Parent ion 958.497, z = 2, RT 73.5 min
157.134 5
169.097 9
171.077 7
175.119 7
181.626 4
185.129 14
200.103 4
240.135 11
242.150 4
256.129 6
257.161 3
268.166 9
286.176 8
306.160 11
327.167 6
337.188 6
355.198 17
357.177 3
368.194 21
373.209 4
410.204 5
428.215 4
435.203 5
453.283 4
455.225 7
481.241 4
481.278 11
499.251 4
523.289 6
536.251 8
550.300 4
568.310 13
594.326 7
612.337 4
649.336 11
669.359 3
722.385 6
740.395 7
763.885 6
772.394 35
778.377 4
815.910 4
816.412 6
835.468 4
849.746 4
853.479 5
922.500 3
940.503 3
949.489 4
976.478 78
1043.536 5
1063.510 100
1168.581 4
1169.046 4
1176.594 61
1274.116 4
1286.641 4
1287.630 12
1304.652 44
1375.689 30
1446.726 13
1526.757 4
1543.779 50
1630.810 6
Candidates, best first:
  IATSPAAQLSPTELTEMR: near certain, 99%
Mods: none
Chemical formula: C81H138N22O29S
Monoisotopic mass: 1914.9721 Da
Observed mass: 1914.979 Da
Residues whose order the peaks leave open: I1-A2, P11-T12
Assignments: 175.12 y1 +R; 306.16 y2 +M; 435.20 y3 +E; 536.25 y4 +T; 649.34 y5 +L; 778.38 y6 +E; 976.48 y8 +PT; 1063.51 y9 +S; 1176.59 y10 +L; 1304.65 y11 +Q; 1375.69 y12 +A; 1446.73 y13 +A; 1543.78 y14 +P; 772.39 y14²⁺; 1630.81 y15 +S; 815.91 y15²⁺; 185.13 b2 +IA; 286.18 b3 +T; 373.21 b4 +S; 612.34 b7 +PAA; 740.40 b8 +Q; 853.48 b9 +L; 940.50 b10 +S; 1286.64 y11-H2O; 1287.63 y11-NH3; 1526.76 y14-NH3; 763.89 y14-NH3²⁺; 268.17 b3-H2O; 355.20 b4-H2O; 523.29 b6-H2O; 594.33 b7-H2O; 722.39 b8-H2O; 835.47 b9-H2O; 922.50 b10-H2O; 157.13 a2; 949.49 precursor-H2O²⁺; 169.10 internal-PA; 200.10 internal-AQ; 240.14 internal-PAA; 242.15 internal-QL; 256.13 internal-SPA; 327.17 internal-SPAA; 357.18 internal-ATSP; 368.19 internal-PAAQ; 481.28 internal-PAAQL; 568.31 internal-PAAQLS; 816.41 y15²⁺ M+1

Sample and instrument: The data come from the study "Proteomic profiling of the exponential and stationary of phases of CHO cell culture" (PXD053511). Taxonomy: Cricetulus griseus. Conditions of this sample: strain: CHO-K1GS (non-antibody producing); material: cell pellet; medium: CD FortiCHO with 4 mM L-glutamine; treatment: cycloheximide before harvest; dose: 100 µg/ml for 5 min; time: 96 h (exponential phase). Digestion was done with trypsin. MS/MS on Orbitrap Eclipse, fragmentation by HCD.